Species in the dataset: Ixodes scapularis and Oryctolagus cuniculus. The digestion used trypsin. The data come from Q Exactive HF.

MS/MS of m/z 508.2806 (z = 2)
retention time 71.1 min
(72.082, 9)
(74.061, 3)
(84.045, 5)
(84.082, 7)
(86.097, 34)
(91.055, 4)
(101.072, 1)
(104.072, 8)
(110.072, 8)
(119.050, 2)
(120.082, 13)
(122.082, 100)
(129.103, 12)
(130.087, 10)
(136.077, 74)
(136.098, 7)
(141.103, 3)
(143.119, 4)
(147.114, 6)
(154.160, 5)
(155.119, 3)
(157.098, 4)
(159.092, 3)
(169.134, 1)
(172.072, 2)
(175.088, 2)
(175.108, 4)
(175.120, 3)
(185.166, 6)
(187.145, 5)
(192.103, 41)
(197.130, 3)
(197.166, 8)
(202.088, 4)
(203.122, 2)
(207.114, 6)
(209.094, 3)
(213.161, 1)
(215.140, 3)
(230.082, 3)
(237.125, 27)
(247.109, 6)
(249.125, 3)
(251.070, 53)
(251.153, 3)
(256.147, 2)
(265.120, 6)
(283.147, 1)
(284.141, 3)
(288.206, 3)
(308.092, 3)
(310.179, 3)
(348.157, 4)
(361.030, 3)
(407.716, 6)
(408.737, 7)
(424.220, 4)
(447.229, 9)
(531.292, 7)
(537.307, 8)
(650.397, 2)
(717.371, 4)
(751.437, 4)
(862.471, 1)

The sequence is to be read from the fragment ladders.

The neutral mass of the precursor (m/z 508.2806, 2+) is 1014.547 Da.

y ions: C-terminus first, starting mass water plus a proton (19.018):
y1 147.114: +128.096 = K
y2 310.179: +163.065 = Y
y3 424.220: +114.041 = N
y4 537.307: +113.087 = L/I
y5 650.397: +113.090 = L/I
y6 751.437: +101.040 = T
Last y ion to whole peptide (MH+): 264.12 = maybe T + Y; order not shown

These singly charged ions give only part of the sequence: <gap 264.12>TLLNYK. L = Leu or Ile.

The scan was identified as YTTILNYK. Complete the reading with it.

YT accounts for the 264.12 gap (calc. 264.111).
Whole peptide: calculated 1014.539 Da, measured 1014.547.

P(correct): 99%
Annotation:
ion	m/z
immonium T	74.061
immonium K-17	84.082
immonium L/I	86.097
y1-18	129.103
y1-17	130.087
immonium Y	136.077
y1	147.114
a2	237.125
b2-18	247.109
b2	265.120
y2	310.179
b3-18	348.157
y3	424.220
y4	537.307
y5	650.397
y6	751.437